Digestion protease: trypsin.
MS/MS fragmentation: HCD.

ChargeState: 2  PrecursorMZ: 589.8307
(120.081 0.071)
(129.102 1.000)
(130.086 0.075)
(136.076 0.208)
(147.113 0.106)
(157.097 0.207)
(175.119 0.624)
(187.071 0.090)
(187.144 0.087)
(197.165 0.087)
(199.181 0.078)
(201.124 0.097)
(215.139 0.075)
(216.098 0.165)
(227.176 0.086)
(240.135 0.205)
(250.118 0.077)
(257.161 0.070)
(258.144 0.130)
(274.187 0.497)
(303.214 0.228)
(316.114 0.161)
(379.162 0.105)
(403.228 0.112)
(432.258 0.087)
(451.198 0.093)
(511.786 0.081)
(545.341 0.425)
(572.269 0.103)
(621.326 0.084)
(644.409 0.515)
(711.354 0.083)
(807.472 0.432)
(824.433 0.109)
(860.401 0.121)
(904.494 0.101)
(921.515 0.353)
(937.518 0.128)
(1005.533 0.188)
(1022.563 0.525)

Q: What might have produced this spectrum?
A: [+43.0058]-ITNYVIEKR, 99%

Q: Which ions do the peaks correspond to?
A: 175.119 [y1]; 303.214 [y2]; 432.258 [y3]; 545.341 [y4]; 644.409 [y5]; 807.472 [y6]; 921.515 [y7]; 1022.563 [y8]; 511.786 [y8^2+]; 157.097 [b1]; 258.144 [b2]; 904.494 [y7-17]; 1005.533 [y8-17]; 240.135 [b2-18]; 129.102 [a1]; 216.098 [TN internal]; 379.162 [TNY internal]; 136.076 [Y immonium]

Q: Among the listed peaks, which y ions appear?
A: y1, y2, y3, y4, y5, y6, y7 and y8.